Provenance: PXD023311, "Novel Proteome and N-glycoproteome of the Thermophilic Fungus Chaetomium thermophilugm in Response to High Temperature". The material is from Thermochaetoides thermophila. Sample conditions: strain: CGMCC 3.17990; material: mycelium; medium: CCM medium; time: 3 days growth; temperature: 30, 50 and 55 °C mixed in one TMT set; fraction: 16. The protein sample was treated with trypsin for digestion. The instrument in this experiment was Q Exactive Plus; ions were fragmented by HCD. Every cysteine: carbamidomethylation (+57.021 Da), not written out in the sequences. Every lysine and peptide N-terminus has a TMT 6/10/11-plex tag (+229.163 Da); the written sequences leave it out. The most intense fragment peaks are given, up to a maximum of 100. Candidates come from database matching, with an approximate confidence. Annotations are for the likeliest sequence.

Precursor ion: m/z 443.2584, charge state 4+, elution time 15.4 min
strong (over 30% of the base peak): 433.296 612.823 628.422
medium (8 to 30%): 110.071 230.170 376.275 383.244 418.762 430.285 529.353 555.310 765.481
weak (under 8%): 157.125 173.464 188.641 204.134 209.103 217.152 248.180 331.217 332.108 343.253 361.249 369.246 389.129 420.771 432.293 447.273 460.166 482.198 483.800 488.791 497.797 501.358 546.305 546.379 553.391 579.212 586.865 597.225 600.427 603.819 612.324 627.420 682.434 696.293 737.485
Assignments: y2 = 433.296, b4 = 628.422, b10^2+ = 612.823, b5^2+ = 383.244, immonium H = 110.071, y1 = 376.275, b9^2+ = 555.310, b3 = 529.353, b6^2+ = 418.762, b2 = 430.285, b5 = 765.481, tag ion = 230.170, b7^2+ = 447.273, b10-18^2+ = 603.819, b8-18^2+ = 488.791, internal HA = 209.103, b8^2+ = 497.797, a4 = 600.427, b9-18^2+ = 546.305, b1 = 331.217, y3 = 546.379, a5 = 737.485, y2^2+ = 217.152, y1^2+ = 188.641, a3 = 501.358, internal GTDD = 389.129, internal TDD = 332.108
Candidate: TVVVHAGTDDLGK (99%)
Modifications: only the fixed ones | Calculated mass: 1769.0089 Da | Mass error: -2.5 ppm | Intensity explained: 90% | Bonds covered: 12 of 12 | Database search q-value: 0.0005 | Organism: Chaetomium thermophilum | Stretches of unproven order: none